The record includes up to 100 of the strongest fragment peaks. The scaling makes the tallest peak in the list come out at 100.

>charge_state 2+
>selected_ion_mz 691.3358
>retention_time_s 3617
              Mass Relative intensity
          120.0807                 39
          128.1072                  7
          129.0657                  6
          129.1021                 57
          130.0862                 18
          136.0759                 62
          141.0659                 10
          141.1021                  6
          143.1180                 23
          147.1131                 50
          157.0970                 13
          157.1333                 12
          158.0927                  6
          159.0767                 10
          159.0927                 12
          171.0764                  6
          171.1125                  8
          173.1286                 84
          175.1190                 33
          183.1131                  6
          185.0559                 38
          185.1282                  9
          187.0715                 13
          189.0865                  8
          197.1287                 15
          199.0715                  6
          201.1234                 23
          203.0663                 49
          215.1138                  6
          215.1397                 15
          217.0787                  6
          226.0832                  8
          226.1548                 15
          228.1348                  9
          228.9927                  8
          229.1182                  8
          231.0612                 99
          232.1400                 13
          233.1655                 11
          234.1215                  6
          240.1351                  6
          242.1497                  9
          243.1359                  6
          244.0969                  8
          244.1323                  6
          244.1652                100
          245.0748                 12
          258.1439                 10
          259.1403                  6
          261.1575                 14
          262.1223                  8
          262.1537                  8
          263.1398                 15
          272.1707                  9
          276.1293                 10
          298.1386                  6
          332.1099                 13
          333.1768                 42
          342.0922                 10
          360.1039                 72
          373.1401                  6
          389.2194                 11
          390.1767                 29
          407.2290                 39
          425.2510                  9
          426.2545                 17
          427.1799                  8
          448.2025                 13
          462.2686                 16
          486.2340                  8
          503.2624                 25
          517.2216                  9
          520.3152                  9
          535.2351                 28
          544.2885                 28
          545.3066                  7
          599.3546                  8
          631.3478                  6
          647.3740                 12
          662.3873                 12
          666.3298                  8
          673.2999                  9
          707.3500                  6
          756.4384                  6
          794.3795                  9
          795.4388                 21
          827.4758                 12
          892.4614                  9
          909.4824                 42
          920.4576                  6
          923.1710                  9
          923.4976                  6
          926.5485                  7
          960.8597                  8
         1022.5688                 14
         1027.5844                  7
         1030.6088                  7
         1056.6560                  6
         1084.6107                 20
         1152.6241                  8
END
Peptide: DDEINFQLYPK - 99%
Modifications: none; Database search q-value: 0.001; Residues the ladder does not order: F6-Q7
Marked peaks: 147.1131 = y(1), 244.1652 = y(2), 407.2290 = y(3), 520.3152 = y(4), 795.4388 = y(6), 909.4824 = y(7), 1022.5688 = y(8), 231.0612 = b(2), 360.1039 = b(3), 129.1021 = y(1)-H2O, 130.0862 = y(1)-NH3, 226.1548 = y(2)-H2O, 389.2194 = y(3)-H2O, 631.3478 = y(5)-NH3, 892.4614 = y(7)-NH3, 342.0922 = b(3)-H2O, 203.0663 = a(2), 332.1099 = a(3), 390.1767 = internal-NFQ, 503.2624 = internal-INFQ, 120.0807 = immonium F, 136.0759 = immonium Y

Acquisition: Recorded for this sample: organism: Metallosphaera javensis; material: whole cells; treatment: none (host monoculture). The protease here was trypsin. Setup: Orbitrap Exploris 480, HCD.